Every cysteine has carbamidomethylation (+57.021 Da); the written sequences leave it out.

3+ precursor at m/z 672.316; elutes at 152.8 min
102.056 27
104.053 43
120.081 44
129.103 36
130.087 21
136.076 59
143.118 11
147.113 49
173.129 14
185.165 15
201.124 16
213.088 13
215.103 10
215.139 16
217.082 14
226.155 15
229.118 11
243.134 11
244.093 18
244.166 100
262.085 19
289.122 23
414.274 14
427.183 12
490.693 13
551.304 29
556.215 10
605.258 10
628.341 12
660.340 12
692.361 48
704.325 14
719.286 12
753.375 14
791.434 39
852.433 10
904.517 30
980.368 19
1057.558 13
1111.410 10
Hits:
1) TCNPTYNEMLVYDGIPK: 0.99
Theoretical neutral mass: 2013.9176 Da | Matched intensity: 64% | Backbone bonds with an ion: 8 of 16 | Species: Homo sapiens | Neutral mass: 2013.926 Da
Peaks accounted for: Imm-E (102.056), Imm-M (104.053), y1-H2O+ (129.103), y1-NH3+ (130.087), Imm-Y (136.076), y1+ (147.113), y2-H2O+ (226.155), int(NE) (244.093), y2+ (244.166), b2+ (262.085), y4+ (414.274), b5-H2O+ (556.215), int(PTYNE) (605.258), y6+ (692.361), b6-H2O+ (719.286), y7+ (791.434), y8+ (904.517), b8+ (980.368), b9+ (1111.410)

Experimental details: Taxonomy: Homo sapiens. Recorded for this sample: material: colorectal tissue, microdissected cells (FFPE); clinical group: adenoma. enzyme=trypsin. These are HCD spectra.